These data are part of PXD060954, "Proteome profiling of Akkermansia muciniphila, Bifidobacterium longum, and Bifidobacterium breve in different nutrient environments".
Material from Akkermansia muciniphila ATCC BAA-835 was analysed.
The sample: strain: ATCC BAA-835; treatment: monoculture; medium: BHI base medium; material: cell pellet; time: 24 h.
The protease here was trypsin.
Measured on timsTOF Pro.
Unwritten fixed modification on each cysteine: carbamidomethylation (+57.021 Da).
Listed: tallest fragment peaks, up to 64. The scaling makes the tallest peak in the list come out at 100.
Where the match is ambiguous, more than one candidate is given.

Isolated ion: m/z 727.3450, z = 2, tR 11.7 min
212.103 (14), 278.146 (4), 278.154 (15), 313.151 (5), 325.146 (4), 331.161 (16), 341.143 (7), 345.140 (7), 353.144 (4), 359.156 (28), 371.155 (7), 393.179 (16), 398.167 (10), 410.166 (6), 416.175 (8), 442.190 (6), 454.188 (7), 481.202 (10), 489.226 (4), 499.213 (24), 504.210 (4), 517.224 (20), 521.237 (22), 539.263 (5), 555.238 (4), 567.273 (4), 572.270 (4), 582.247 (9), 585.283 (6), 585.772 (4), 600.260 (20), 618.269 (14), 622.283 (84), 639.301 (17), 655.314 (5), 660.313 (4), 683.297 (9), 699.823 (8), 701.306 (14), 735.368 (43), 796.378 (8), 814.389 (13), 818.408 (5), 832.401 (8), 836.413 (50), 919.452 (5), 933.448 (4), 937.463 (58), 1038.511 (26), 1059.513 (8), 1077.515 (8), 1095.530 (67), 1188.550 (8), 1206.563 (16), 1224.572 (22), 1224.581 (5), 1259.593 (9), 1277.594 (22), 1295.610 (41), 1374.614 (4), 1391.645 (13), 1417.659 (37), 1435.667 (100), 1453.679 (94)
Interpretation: GTAEGTTTITQDMK
Confidence: 0.99
Formula: C58H100N16O25S
Theoretical neutral mass: 1452.6766 Da
Bonds covered: 11 of 13
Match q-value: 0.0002
From protein: Outer membrane autotransporter barrel domain protein (Amuc_0687, B2UPY9)
Position in protein: 644-657
Species: Akkermansia muciniphila
Precursor neutral mass: 1452.675 Da
Termini: one end was not made by the enzyme
Ions assigned: 278.15 -> y2, 393.18 -> y3, 521.24 -> y4, 622.28 -> y5, 735.37 -> y6, 836.41 -> y7, 937.46 -> y8, 1038.51 -> y9, 1095.53 -> y10, 1224.58 -> y11, 1295.61 -> y12, 359.16 -> b4, 416.18 -> b5, 517.22 -> b6, 618.27 -> b7, 832.40 -> b9, 933.45 -> b10, 504.21 -> y4-17, 818.41 -> y7-18, 919.45 -> y8-18, 1077.52 -> y10-18, 539.26 -> y10-18^2, 1206.56 -> y11-18, 1277.59 -> y12-18, 639.30 -> y12-18^2, 212.10 -> b3-18, 341.14 -> b4-18, 398.17 -> b5-18, 499.21 -> b6-18, 600.26 -> b7-18, 701.31 -> b8-18, 814.39 -> b9-18, 331.16 -> a4, 489.23 -> a6, 1453.68 -> p, 345.14 -> internal TQD